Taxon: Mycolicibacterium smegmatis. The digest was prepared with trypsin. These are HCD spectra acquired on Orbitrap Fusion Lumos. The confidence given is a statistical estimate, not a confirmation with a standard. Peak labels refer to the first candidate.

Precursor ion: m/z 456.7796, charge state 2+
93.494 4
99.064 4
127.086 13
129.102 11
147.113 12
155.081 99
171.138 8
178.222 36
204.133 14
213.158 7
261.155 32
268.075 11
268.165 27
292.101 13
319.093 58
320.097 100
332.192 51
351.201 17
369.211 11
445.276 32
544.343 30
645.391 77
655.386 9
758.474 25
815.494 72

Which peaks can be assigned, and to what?
127.09	a2
129.10	y1-18
147.11	y1
155.08	b2
204.13	y2
213.16	internal VI
261.16	y3
268.17	b3
332.19	y4
351.20	b4-18
369.21	b4
445.28	y5
544.34	y6
645.39	y7
758.47	y8
815.49	y9

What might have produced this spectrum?
PGLTVIAGGK
Reliability: 0.99

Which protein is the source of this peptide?
Glycerol-3-phosphate dehydrogenase (MSMEG_6761, A0R730), residues 366 to 375; number of other genes with the same peptide: 1.

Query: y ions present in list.
y1, y2, y3, y4, y5, y6, y7, y8 and y9.

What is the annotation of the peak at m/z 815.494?
You are looking at y9 at m/z 815.494, which corresponds to the last 9 residues (GLTVIAGGK), charge 1+.

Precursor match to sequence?
The theoretical value, m/z 456.7793, yields a relative error of +0.7 ppm.